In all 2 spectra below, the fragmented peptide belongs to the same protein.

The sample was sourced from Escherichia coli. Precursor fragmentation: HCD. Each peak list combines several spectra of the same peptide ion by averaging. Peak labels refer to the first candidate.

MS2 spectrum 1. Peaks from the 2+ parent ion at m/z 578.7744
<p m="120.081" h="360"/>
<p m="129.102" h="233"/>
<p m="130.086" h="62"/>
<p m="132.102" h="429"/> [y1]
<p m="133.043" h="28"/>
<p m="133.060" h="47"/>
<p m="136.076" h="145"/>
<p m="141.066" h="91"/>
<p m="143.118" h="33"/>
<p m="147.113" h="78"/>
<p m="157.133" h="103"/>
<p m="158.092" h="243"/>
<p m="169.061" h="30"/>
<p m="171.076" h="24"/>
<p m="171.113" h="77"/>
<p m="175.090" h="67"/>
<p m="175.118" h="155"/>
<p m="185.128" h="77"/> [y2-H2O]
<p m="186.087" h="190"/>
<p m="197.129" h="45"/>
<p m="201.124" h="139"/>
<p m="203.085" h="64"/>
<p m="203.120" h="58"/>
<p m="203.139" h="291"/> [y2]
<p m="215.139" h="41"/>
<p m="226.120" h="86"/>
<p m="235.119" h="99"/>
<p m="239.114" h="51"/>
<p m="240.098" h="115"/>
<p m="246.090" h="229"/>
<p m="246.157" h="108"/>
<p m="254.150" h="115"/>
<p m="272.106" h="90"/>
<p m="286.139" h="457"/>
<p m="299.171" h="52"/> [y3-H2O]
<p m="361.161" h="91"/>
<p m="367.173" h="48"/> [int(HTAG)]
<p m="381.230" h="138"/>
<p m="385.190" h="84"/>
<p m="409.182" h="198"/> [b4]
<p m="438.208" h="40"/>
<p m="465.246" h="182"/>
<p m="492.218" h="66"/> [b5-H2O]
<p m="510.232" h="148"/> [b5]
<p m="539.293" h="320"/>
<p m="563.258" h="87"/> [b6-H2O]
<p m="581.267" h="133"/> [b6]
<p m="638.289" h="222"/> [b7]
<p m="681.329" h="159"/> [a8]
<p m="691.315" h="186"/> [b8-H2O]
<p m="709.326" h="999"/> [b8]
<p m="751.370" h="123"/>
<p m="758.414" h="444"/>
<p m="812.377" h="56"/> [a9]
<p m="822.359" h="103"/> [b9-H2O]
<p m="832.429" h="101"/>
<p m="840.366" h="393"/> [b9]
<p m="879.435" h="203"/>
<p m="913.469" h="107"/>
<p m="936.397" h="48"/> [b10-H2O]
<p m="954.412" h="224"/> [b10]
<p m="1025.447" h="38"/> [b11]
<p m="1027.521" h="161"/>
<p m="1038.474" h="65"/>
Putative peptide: DGVHTAGAMNAL - very high, 99%

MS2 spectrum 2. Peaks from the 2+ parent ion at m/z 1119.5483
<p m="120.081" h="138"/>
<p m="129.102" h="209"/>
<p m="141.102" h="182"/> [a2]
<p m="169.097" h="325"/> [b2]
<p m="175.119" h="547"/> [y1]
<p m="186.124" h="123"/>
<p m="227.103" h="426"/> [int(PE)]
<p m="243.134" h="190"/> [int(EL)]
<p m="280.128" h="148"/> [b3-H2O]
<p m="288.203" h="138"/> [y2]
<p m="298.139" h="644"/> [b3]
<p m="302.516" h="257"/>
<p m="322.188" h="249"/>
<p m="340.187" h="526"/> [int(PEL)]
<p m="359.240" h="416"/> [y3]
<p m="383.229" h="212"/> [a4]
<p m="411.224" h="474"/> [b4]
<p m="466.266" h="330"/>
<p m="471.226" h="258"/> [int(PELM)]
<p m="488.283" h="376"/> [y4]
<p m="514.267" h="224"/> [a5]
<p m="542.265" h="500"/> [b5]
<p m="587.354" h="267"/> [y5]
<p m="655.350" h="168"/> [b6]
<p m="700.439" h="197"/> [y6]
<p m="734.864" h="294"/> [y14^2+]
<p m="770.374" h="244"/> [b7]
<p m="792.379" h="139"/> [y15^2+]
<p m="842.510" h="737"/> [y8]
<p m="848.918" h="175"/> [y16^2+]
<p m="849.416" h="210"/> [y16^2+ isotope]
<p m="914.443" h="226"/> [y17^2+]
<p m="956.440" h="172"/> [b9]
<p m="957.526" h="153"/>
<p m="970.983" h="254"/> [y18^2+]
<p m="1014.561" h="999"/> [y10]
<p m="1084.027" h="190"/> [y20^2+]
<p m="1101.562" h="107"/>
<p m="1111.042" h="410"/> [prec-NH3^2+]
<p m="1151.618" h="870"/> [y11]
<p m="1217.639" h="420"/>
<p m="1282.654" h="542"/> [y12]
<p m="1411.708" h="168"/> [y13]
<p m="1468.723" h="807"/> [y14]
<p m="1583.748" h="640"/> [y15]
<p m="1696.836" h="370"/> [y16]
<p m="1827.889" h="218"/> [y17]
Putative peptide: APELMIDGEMHGDAALVEAIR - very high, 99%

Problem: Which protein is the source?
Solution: NADP-dependent malic enzyme (maeB, P76558).

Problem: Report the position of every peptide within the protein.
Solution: DGVHTAGAMNAL (575-586), APELMIDGEMHGDAALVEAIR (659-679).

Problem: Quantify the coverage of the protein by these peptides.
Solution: 33 of 759 amino acid residues (4%).